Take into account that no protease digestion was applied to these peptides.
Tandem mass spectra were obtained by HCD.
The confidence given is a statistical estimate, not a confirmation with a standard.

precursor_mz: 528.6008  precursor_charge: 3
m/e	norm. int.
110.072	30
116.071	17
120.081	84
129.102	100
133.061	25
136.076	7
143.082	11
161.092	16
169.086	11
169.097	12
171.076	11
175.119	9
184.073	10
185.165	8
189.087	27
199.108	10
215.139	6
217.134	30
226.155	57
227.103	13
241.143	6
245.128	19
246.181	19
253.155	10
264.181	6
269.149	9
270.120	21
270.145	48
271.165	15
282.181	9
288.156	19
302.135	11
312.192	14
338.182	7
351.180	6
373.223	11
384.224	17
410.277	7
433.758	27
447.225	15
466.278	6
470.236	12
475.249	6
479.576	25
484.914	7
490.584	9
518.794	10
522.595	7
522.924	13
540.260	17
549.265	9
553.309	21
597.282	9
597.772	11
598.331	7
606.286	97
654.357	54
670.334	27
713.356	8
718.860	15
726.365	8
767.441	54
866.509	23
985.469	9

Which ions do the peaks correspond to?
133.061 = y1 +N; 270.120 = y2 +H; 470.236 = y4 +SL; 598.331 = y5 +K; 713.356 = y6 +D; 985.469 = y9 +GSQ; 606.286 = y11^2 +PE; 670.334 = y12^2 +K; 447.225 = y12^3; 718.860 = y13^2 +P; 479.576 = y13^3; 245.128 = b2 +FP; 373.223 = b3 +K; 726.365 = b13^2; 597.282 = y11-H2O^2; 597.772 = y11-NH3^2; 549.265 = b10-NH3^2; 217.134 = a2; 522.595 = precursor-H2O^3; 522.924 = precursor-NH3^3; 338.182 = int. SLH; 466.278 = int. KSLH; 110.072 = Imm-H; 120.081 = Imm-F

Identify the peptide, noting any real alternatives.
FPKPEGSQDKSLHN (0.99)